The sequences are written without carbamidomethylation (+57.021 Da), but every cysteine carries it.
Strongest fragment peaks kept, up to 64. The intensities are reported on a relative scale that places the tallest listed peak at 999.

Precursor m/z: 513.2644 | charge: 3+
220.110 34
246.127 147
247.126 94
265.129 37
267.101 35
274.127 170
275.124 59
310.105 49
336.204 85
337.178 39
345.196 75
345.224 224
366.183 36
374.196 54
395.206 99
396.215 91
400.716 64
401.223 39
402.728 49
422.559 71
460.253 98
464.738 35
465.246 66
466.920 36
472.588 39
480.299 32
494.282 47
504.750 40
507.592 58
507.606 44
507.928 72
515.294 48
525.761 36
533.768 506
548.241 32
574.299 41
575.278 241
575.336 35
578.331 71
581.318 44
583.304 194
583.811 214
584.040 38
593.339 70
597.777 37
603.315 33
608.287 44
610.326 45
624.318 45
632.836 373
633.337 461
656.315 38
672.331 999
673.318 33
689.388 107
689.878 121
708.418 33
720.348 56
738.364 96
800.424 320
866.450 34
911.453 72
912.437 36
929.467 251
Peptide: CLVVHEKPDDLGR
How sure: almost certain
Modified residues: only the fixed ones; Formula: C65H108N20O21S; Calculated monoisotopic mass: 1536.7719 Da; Matched intensity: 72%; Backbone bonds with an ion: 10 of 12; Observed mass: 1536.771 Da; Residues whose order the peaks leave open: L11-R13
Matched peaks:
mz,ion
672.331,y(6)
533.768,y(9)++
633.337,y(11)++ isotope
632.836,y(11)++
800.424,y(7)
929.467,y(8)
575.278,y(5)
345.224,y(3)
583.304,y(10)++
274.127,b(2)
246.127,a(2)
689.388,y(12)++
395.206,int. HEK
460.253,y(4)
738.364,b(6)
336.204,int. VVH
345.196,a(3)
507.928,parent-NH3+++ isotope
911.453,y(8)-H2O
465.246,y(8)++
400.716,y(7)++
507.592,parent-NH3+++
720.348,b(6)-H2O
624.318,y(11)-NH3++
574.299,y(10)-H2O++
912.437,y(8)-NH3
866.450,b(7)

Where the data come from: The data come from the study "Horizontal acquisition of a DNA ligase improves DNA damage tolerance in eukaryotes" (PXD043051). In terms of species, the sample is from Adineta vaga. The sample: material: whole animal soluble protein extract. The peptides result from digestion with trypsin. Data were collected on timsTOF Pro.